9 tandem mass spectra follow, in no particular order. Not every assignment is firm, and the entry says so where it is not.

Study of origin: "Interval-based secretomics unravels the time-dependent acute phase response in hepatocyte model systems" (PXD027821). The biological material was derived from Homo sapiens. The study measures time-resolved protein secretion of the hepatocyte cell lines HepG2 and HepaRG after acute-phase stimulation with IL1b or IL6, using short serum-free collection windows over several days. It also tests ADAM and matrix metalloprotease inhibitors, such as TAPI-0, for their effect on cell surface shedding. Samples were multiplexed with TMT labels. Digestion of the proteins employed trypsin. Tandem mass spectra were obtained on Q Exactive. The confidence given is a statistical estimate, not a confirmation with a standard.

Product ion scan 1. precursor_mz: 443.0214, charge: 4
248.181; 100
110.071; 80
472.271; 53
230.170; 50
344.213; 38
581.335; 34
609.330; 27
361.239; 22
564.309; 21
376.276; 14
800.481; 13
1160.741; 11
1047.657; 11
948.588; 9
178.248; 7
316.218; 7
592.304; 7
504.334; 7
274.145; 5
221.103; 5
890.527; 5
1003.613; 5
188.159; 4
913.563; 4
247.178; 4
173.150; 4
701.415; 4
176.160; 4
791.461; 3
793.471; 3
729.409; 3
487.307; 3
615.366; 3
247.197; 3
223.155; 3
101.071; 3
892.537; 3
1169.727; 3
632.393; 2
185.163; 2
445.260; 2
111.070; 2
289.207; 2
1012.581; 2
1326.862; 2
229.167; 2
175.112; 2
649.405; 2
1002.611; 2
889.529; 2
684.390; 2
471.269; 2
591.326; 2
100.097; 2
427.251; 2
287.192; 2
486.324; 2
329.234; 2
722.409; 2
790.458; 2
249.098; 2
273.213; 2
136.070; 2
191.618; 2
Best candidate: no confident match

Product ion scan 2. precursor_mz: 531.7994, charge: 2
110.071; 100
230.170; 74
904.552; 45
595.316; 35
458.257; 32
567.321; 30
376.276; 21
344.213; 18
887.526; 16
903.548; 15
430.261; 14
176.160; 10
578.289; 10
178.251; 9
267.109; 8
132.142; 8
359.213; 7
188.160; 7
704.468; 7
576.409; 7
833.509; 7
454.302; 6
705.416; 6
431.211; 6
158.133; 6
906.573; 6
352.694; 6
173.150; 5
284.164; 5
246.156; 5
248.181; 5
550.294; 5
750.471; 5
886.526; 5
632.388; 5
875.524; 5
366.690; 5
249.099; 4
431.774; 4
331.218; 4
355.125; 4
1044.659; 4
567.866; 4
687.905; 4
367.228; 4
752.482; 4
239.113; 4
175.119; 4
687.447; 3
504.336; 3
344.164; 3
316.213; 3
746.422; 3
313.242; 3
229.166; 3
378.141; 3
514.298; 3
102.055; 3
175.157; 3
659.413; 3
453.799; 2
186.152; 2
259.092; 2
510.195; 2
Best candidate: no reliable match

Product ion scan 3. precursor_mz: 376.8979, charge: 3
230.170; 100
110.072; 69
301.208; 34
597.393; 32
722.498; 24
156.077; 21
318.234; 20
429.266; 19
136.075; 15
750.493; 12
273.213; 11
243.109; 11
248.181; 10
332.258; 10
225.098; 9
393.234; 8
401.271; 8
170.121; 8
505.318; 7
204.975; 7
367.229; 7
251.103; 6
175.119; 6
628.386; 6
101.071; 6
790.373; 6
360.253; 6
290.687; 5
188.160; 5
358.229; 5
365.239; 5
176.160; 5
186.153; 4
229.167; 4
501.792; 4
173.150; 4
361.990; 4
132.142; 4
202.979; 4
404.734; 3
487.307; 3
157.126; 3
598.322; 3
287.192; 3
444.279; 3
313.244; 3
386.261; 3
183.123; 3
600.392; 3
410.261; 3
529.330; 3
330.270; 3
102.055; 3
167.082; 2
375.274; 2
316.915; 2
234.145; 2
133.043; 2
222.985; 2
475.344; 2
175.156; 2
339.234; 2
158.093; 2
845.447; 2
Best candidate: no confident match

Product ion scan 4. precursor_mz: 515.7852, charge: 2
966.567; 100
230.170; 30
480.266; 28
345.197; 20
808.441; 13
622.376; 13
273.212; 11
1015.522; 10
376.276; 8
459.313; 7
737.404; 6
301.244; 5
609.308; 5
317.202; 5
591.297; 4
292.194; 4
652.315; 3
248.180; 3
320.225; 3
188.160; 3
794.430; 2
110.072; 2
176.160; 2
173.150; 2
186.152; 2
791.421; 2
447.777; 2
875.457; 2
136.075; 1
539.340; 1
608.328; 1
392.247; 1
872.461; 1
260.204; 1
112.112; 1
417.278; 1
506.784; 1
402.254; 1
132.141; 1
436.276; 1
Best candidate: not identified

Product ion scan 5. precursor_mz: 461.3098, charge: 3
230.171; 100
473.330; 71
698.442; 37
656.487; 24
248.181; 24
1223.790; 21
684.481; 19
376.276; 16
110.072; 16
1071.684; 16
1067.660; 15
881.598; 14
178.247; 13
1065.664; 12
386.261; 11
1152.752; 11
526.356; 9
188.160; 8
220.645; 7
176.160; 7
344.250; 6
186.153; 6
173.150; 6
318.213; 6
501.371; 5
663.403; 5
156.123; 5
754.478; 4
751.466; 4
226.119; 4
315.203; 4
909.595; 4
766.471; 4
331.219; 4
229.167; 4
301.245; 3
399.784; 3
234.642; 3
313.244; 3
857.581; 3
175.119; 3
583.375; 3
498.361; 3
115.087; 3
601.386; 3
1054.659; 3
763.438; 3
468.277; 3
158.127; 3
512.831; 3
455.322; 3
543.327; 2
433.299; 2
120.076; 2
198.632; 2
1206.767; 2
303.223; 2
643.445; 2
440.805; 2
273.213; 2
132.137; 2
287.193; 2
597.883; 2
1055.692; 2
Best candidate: (+229.16)-THK(+229.16)LLRR [unlikely, 25%]; else another sequence or form [likely, 75%]
What each peak is: {"y1 +R": 175.119, "b1 +(+229.16)-T": 331.219, "b2 +H": 468.277, "b2²⁺": 234.642, "b5²⁺ +K(+229.16)LL": 526.356, "a1": 303.223, "imm(H)": 110.072, "tag ion": 230.171}

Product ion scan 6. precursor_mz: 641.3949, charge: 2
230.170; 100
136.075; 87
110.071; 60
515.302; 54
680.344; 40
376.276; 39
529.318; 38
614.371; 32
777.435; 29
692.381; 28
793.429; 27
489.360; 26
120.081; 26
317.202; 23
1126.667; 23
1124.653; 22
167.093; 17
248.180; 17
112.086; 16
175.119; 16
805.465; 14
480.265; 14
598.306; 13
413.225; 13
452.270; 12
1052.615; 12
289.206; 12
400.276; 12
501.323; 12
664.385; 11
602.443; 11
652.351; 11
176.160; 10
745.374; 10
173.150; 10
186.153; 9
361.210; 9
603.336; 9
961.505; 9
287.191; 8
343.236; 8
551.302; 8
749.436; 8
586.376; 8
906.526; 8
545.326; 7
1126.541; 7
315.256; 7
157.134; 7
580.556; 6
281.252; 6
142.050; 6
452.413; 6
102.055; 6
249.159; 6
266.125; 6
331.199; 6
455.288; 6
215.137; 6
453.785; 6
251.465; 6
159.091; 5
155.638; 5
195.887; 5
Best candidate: (+229.16)-SYAELIK(+229.16) [likely, 80%]; else another sequence or form [unlikely, 20%]
What each peak is: {"y1 +K(+229.16)": 376.276, "y2 +I": 489.360, "y3 +L": 602.443, "b1 +(+229.16)-S": 317.202, "b2 +Y": 480.265, "b3 +A": 551.302, "b4 +E": 680.344, "b5 +L": 793.429, "a1": 289.206, "a2": 452.270, "a4": 652.351, "imm(E)": 102.055, "imm(Y)": 136.075, "tag ion": 230.170}

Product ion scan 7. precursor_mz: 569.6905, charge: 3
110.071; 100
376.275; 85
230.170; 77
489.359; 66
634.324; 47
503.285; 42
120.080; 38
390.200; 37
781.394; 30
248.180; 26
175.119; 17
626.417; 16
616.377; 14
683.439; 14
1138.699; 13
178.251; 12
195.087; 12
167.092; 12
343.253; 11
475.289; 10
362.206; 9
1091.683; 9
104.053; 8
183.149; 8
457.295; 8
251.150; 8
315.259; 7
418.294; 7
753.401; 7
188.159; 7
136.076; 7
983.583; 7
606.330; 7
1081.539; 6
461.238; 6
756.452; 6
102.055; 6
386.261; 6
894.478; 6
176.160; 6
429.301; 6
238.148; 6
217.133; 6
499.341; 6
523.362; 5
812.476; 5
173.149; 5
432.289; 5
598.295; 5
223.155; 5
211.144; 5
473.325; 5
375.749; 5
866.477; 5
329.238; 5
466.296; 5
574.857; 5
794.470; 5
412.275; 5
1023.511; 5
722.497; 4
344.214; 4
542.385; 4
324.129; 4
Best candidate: no reliable match

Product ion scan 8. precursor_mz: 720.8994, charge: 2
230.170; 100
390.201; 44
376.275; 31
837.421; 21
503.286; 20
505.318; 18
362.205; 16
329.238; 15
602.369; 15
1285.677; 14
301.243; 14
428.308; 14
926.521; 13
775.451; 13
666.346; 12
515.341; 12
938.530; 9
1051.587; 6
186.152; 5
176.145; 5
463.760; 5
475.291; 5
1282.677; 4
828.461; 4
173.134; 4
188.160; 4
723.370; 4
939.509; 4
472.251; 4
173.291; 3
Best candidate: (+229.16)-C(+57.02)NYK(+42.01)VEK(+229.16) [likely, 75%]; else another sequence or form [unlikely, 25%]
What each peak is: {"y1 +K(+229.16)": 376.275, "y2 +E": 505.318, "b1 +(+229.16)-C(+57.02)": 390.201, "a1": 362.205, "tag ion": 230.170}

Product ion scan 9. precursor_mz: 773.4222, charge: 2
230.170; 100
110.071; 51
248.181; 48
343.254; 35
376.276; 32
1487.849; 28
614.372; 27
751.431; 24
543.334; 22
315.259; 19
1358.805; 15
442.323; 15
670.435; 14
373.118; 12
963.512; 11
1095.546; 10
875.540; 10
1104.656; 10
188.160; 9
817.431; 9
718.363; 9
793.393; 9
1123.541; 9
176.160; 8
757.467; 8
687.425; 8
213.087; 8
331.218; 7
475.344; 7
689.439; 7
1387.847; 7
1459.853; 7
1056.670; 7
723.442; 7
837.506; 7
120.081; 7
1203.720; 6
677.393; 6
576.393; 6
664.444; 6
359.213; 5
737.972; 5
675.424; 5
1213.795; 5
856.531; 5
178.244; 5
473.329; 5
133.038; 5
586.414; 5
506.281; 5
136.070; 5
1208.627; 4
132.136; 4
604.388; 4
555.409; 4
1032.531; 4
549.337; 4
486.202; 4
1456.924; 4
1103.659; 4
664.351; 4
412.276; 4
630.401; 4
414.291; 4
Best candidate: no peptide assigned